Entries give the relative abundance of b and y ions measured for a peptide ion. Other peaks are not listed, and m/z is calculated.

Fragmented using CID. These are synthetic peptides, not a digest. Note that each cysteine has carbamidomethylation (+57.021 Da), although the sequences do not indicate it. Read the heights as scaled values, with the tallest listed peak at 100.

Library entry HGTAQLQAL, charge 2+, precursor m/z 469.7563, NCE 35
404.2090   100 (b8^2+) / 736.3737   38 (b7) / 203.1390   17 (y2) /
807.4108   17 (b8) / 368.6905   15 (b7^2+) / 608.3151   11 (b6) /
495.2310   8 (b5) / 331.1976   6 (y3) / 444.2816   4 (y4) /
304.6612   3 (b6^2+) / 367.1725   1 (b4)

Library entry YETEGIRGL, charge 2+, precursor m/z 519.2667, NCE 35
745.4203   100 (y7) / 293.1132   53 (b2) / 345.2245   31 (y3) /
453.7194   22 (b8^2+) / 644.3726   19 (y6) / 515.3300   12 (y5) /
394.1609   11 (b3) / 693.3090   10 (b6) / 373.2138   8 (y7^2+) /
849.4101   8 (b7) / 458.3085   6 (y4) / 874.4629   4 (y8) /
906.4316   4 (b8) / 425.2087   3 (b7^2+) / 189.1234   2 (y2) /
580.2249   2 (b5)

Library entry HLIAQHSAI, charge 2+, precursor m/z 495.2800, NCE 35
429.7327   100 (b8^2+) / 394.2141   99 (b7^2+) / 251.1503   62 (b2) /
739.4097   59 (y7) / 350.6981   33 (b6^2+) / 563.3300   20 (b5) /
626.3256   18 (y6) / 700.3889   17 (b6) / 364.2343   13 (b3) /
427.2299   12 (y4) / 852.4938   12 (y8) / 435.2714   5 (b4) /
290.1711   4 (y3) / 555.2885   3 (y5) / 787.4210   3 (b7) /
203.1390   1 (y2) / 858.4581   1 (b8)

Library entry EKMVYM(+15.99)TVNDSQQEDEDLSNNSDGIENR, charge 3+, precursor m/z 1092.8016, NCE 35
1105.4868   100 (y10) / 588.3100   53 (y5) / 1018.4548   52 (y9) /
790.3690   41 (y7) / 1139.9681   36 (y20^2+) / 1218.5709   35 (y11) /
904.4119   34 (y8) / 1227.5385   30 (b10) / 418.2045   29 (y3) /
998.4686   29 (b8) / 1025.4332   28 (y18^2+) / 1029.9170   28 (b17^2+) /
703.3369   27 (y6) / 1333.5979   27 (y12) / 981.9172   20 (y17^2+) /
972.4035   16 (b16^2+) / 1314.5704   16 (b11) / 1494.6215   14 (b26^2+) /
1577.6674   14 (y14) / 899.4001   13 (b7) / 1112.5115   13 (b9) /
1240.0262   13 (y22^2+) / 1313.5439   13 (y23^2+) / 1442.6290   13 (b12) /
1444.6097   13 (y25^2+) / 850.3687   12 (b14^2+) / 917.8879   11 (y16^2+) /
1244.0179   11 (b21^2+) / 1462.6405   11 (y13) / 1395.0756   10 (y24^2+) /
907.8822   9 (b15^2+) / 1345.0475   9 (b23^2+) / 853.8586   8 (y15^2+) /
1706.7100   8 (y15) / 488.2537   7 (b4) / 1186.9965   7 (b20^2+) /
1189.5023   7 (y21^2+) / 1551.6429   7 (b27^2+) / 798.3525   6 (b6) /
1129.9750   6 (b19^2+) / 1430.1002   6 (b25^2+) / 531.2885   5 (y4) /
1570.6876   5 (b13) / 609.7891   4 (y11^2+) / 651.3171   4 (b5) /
789.3373   4 (y14^2+) / 1287.5339   4 (b22^2+) / 1373.5582   4 (b24^2+) /
553.2471   3 (y10^2+) / 731.8239   3 (y13^2+) / 1082.9467   3 (y19^2+) /
389.1853   2 (b3) / 657.7889   2 (b11^2+) / 667.3026   2 (y12^2+) /
721.8182   2 (b12^2+) / 785.8474   2 (b13^2+) / 1814.7572   2 (b15) /
614.2728   1 (b10^2+) / 1574.1775   1 (y27^2+) / 1699.7302   1 (b14) /
1834.7686   1 (y16)

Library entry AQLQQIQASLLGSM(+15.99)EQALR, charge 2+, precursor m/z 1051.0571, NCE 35
907.4302   100 (y8) / 1020.5143   54 (y9) / 1220.6304   40 (y11) /
1419.7261   39 (y13) / 1194.6841   38 (b11) / 1291.6675   30 (y12) /
850.4088   25 (y7) / 951.5093   20 (y17^2+) / 1133.5983   19 (y10) /
1660.8687   17 (y15) / 968.5160   15 (b9) / 1081.6000   14 (b10) /
881.4839   13 (b8) / 1532.8101   12 (y14) / 763.3767   11 (y6) /
682.3882   10 (b6) / 1015.5386   10 (y18^2+) / 1251.7056   10 (b12) /
810.4468   9 (b7) / 1926.9954   8 (b18) / 616.3413   7 (y5) /
1338.7375   6 (b13) / 359.2401   5 (y3) / 569.3042   5 (b5) /
830.9380   5 (y15^2+) / 894.9673   5 (y16^2+) / 487.2987   4 (y4) /
1742.8741   4 (b16) / 441.2456   3 (b4) / 646.3373   3 (y12^2+) /
766.9087   3 (y14^2+) / 1485.7729   3 (b14) / 1614.8156   3 (b15) /
510.7608   2 (y9^2+) / 567.3028   2 (y10^2+) / 710.3666   2 (y13^2+) /
1813.9113   2 (b17) / 1788.9272   1 (y16)

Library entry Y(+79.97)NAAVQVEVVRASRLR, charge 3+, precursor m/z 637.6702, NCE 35
656.8940   100 (y11^2+) / 706.4282   100 (y12^2+) / 741.9468   78 (y13^2+) /
543.3306   58 (y9^2+) / 592.8647   58 (y10^2+) / 429.1170   54 (b3) /
777.4653   45 (y14^2+) / 478.8092   25 (y8^2+) / 500.1541   22 (b4) /
599.2225   21 (b5) / 358.0799   20 (b2) / 826.3495   12 (b7) /
379.7408   11 (y6^2+) / 868.9458   7 (b15^2+) / 727.2811   5 (b6) /
301.6903   3 (y5^2+) / 602.3733   3 (y5) / 734.3532   3 (b13^2+) /
812.4038   3 (b14^2+) / 834.4868   3 (y15^2+) / 955.3921   3 (b8) /
288.2030   2 (y2) / 1054.4604   2 (b9) / 531.3362   1 (y4) /
690.8372   1 (b12^2+)

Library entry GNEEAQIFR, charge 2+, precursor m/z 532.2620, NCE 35
322.1874   100 (y2) / 634.3671   94 (y5) / 563.3300   62 (y4) /
435.2714   60 (y3) / 763.4097   56 (y6) / 503.7513   49 (y8^2+) /
742.3366   45 (b7) / 446.7298   44 (y7^2+) / 501.1940   38 (b5) /
892.4523   34 (y7) / 430.1569   29 (b4) / 629.2526   26 (b6) /
889.4050   26 (b8) / 175.1190   20 (y1) / 301.1143   15 (b3) /
172.0717   10 (b2) / 317.6872   10 (y5^2+) / 282.1686   3 (y4^2+) /
382.2085   3 (y6^2+)

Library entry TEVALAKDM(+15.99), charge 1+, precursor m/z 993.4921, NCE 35
828.4462   100 (b8) / 480.2122   40 (y4) / 409.1751   33 (y3) /
585.3243   29 (b6) / 763.4019   28 (y7) / 664.3334   23 (y6) /
593.2963   22 (y5) / 514.2871   12 (b5) / 713.4192   12 (b7) /
401.2031   7 (b4) / 330.1660   3 (b3) / 281.0802   2 (y2)

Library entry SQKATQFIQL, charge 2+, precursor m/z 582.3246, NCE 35
516.2776   100 (b5) / 904.4887   99 (b8) / 644.3362   43 (b6) /
260.1605   34 (y2) / 520.3130   28 (y4) / 791.4046   25 (b7) /
452.7480   21 (b8^2+) / 948.5513   14 (y8) / 373.2445   10 (y3) /
749.4192   10 (y6) / 344.1928   9 (b3) / 415.2299   9 (b4) /
648.3715   9 (y5) / 820.4564   9 (y7) / 216.0979   5 (b2) /
538.8086   5 (y9^2+) / 396.2060   4 (b7^2+) / 474.7793   3 (y8^2+) /
1032.5472   3 (b9)